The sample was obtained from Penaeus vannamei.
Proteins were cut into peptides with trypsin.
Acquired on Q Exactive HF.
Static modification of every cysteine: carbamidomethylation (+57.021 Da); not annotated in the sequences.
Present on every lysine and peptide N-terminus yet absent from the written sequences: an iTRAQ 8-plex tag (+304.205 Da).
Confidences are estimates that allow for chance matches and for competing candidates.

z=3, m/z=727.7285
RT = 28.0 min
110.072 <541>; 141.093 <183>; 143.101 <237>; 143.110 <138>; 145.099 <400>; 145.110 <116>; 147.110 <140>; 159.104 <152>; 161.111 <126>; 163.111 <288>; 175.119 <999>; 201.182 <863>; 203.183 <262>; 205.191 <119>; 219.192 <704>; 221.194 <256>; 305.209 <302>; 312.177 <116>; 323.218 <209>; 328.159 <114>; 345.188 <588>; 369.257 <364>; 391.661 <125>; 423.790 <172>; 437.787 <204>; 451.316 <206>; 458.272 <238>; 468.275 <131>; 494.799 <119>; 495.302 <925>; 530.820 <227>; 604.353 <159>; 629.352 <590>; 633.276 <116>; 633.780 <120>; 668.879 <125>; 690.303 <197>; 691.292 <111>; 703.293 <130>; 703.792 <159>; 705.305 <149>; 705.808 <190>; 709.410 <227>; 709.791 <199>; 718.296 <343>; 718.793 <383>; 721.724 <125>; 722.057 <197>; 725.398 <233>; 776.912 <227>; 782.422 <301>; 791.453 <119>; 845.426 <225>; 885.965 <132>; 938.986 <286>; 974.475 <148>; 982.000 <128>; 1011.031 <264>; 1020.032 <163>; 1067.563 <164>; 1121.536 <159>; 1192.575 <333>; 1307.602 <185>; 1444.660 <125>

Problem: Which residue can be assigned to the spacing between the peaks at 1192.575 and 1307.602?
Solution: The match is aspartate (D): gap 115.027, residue mass 115.027.

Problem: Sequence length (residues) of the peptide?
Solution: It contains 13 residues.

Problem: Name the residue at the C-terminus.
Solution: R = arginine.

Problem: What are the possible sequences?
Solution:
1) KHDAFETDFAVHR | near certain

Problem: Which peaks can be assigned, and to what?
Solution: 110.072 [H immonium], 175.119 [y(1)], 305.209 [intact tag], 312.177 [y(2)], 369.257 [b(1)^2+], 437.787 [b(2)^2+], 495.302 [b(3)^2+], 530.820 [b(4)^2+], 604.353 [b(5)^2+], 629.352 [y(5)], 668.879 [b(6)^2+], 721.724 [p-H2O^3+], 722.057 [p-NH3^3+], 776.912 [b(8)^2+], 845.426 [y(7)], 885.965 [b(10)^2+], 974.475 [y(8)], 1121.536 [y(9)], 1192.575 [y(10)], 1307.602 [y(11)], 1444.660 [y(12)]